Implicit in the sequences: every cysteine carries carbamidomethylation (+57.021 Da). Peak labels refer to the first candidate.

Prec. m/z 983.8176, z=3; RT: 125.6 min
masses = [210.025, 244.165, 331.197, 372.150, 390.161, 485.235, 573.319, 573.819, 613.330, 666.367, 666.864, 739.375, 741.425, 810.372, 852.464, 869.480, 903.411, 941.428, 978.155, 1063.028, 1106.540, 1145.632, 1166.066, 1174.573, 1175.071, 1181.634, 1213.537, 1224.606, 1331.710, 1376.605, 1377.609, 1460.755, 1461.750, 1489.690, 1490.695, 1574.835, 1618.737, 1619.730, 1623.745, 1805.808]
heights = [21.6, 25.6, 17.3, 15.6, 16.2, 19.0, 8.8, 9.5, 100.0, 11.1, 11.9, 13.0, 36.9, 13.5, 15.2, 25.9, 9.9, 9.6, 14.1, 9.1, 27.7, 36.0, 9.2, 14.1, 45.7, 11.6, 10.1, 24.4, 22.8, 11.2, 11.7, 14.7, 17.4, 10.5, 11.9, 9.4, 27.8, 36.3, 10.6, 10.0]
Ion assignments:
- y2+ +PK, 244.165
- y3+ +S, 331.197
- y6+ +PGQ, 613.330
- y7+ +K, 741.425
- y8+ +Q, 869.480
- y10+ +YL, 1145.632
- y10++, 573.319
- y11+ +W, 1331.710
- y11++, 666.367
- y12+ +E, 1460.755
- b4+, 390.161
- b7+ +IVH, 739.375
- y8-NH3+, 852.464
- b4-H2O+, 372.150
- b5-H2O+, 485.235
- y10++ iso1, 573.819
- y11++ iso1, 666.864
- y12+ iso1, 1461.750
Candidate: SSQSIVHSNGNTYLEWYLQKPGQSPK selected as M+1 - 90%
Modified residues: none | Backbone bonds with an ion: 10 of 25 | Precursor neutral mass: 2948.431 Da (M+1 peak)

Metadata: Organisms in this study: Homo sapiens and Mus musculus. The proteins underwent trypsin digestion. These spectra were measured on Q Exactive.